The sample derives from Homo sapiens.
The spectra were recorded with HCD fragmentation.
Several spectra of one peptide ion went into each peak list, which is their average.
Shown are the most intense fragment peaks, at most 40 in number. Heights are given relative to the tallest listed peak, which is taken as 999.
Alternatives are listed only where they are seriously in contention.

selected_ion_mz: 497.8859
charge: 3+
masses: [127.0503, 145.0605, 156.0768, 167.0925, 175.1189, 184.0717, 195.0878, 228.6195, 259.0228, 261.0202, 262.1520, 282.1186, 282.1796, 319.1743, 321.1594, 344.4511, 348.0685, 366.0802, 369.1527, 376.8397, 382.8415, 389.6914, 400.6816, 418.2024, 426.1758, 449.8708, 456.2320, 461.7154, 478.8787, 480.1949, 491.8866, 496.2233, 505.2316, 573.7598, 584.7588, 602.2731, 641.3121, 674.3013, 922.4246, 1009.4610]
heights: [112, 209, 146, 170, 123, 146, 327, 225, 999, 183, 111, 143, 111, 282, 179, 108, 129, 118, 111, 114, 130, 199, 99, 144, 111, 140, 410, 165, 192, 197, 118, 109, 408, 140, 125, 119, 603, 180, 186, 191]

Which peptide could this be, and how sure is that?
GSGSGHSSGHGQHGSR
Conf.: 99%

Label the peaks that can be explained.
b2-H2O	127.0503
b2	145.0605
GH-CO internal	167.0925
y1	175.1189
b3-H2O	184.0717
GH internal	195.0878
y4++	228.6195
y2	262.1520
SGH internal	282.1186
y3	319.1743
y6++	321.1594
SGHS internal	369.1527
y7++	389.6914
y8++	418.2024
b10++	426.1758
y14+++	449.8708
y4	456.2320
y9++	461.7154
y15+++	478.8787
p-H2O+++	491.8866
y10-H2O++	496.2233
y10++	505.2316
y11++	573.7598
y12++	602.2731
y6	641.3121
y14++	674.3013
y9	922.4246
y10	1009.4610